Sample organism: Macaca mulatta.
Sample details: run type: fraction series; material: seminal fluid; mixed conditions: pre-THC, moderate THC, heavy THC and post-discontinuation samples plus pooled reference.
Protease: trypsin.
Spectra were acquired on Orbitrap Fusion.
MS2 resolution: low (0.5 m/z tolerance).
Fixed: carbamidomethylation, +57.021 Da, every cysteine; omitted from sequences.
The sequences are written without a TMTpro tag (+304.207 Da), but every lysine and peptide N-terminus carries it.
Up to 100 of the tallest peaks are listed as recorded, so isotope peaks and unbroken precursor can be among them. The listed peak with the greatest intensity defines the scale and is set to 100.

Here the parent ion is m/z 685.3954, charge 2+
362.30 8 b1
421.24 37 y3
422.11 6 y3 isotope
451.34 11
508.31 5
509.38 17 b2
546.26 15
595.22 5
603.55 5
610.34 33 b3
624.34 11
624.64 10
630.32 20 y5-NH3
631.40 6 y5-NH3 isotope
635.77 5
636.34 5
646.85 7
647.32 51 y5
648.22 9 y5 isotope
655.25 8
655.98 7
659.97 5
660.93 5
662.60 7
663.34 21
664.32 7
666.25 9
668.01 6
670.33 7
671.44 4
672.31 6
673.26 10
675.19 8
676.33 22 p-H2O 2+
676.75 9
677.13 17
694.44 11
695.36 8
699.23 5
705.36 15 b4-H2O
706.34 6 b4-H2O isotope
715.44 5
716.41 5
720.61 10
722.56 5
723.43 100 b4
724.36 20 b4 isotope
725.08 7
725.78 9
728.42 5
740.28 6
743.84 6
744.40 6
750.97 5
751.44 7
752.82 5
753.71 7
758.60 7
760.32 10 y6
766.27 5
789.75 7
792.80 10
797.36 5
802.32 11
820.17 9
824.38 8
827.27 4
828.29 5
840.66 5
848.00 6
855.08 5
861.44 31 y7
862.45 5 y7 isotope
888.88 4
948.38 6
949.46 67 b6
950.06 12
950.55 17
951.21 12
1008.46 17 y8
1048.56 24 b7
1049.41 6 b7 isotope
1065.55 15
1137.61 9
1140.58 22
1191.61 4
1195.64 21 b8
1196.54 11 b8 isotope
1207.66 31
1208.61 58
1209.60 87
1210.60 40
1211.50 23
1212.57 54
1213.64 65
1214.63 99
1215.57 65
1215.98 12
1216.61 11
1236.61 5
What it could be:
1. GFTIPEVFR (confidence 99%)
PTMs: only the fixed ones
Calculated mass: 1368.7726 Da
Precursor mass error: +2.6 ppm
Share of listed intensity explained: 34%
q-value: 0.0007
Order not fixed by the main ion series: P5-E6